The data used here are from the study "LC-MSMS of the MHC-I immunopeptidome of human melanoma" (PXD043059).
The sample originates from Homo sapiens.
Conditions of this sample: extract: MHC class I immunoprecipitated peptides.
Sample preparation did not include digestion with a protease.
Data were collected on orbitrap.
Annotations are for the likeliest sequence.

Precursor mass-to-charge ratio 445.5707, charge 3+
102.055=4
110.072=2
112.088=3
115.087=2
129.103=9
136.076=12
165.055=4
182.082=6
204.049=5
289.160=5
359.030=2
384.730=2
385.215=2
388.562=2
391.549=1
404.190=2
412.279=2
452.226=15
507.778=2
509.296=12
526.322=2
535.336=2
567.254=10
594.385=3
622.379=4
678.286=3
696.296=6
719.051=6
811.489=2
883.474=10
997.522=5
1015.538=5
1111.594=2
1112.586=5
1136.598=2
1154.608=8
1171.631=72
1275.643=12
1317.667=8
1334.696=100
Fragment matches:
y1 +Y 182.082
y4 +GGR 452.226
y5 +D 567.254
y6 +E 696.296
b3 +RVR 412.279
b4 +N 526.322
b6^2 +IE 384.730
b7 +D 883.474
b9 +GG 997.522
y6-H2O 678.286
b4-NH3 509.296
b5-NH3 622.379
b10-NH3 1136.598
prec 1334.696
immonium E 102.055
immonium R-NH3 112.088
immonium Y 136.076
Peptide: RVRNIEDGGRY (confidence 0.99)
Theoretical neutral mass: 1333.6851 Da
Precursor mass error: +3.9 ppm
Explained intensity: 55%
Cleavages seen: 7 of 10
From protein: E3 ubiquitin-protein ligase Topors (TOPORS, Q9NS56)
Position in protein: 268-278
Protein's organism: Homo sapiens
Precursor neutral mass: 1333.690 Da